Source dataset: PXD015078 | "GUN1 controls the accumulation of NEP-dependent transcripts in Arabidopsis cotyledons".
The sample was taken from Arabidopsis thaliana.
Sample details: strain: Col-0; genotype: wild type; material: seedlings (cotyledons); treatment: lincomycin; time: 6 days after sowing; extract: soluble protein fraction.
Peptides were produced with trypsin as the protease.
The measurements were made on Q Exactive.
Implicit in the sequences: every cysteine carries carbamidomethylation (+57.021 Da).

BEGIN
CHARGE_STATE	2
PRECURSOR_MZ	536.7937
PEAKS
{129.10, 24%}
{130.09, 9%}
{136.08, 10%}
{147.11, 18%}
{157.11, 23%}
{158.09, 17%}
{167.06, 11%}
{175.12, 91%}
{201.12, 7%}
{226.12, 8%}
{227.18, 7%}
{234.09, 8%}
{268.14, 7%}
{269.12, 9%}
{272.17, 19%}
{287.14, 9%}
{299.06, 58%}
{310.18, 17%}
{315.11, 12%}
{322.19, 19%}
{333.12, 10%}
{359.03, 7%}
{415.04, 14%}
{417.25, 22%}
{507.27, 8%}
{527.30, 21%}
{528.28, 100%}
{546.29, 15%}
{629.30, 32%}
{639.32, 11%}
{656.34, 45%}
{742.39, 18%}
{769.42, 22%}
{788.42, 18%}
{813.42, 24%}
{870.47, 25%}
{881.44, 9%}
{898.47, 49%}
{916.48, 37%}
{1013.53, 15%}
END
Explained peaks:
175.12 → y1
417.25 → y3
546.29 → y4
788.42 → y6
916.48 → y7
527.30 → b4
656.34 → b5
769.42 → b6
898.47 → b7
157.11 → y1-H2O
158.09 → y1-NH3
287.14 → y2-NH3
268.14 → b2-NH3
639.32 → b5-NH3
881.44 → b7-NH3
870.47 → a7
528.28 → precursor-NH3^2+
Proposed sequence: RQIEELER (confidence 0.99)
Theoretical neutral mass: 1071.5673 Da; Residues the ladder does not order: I3-E4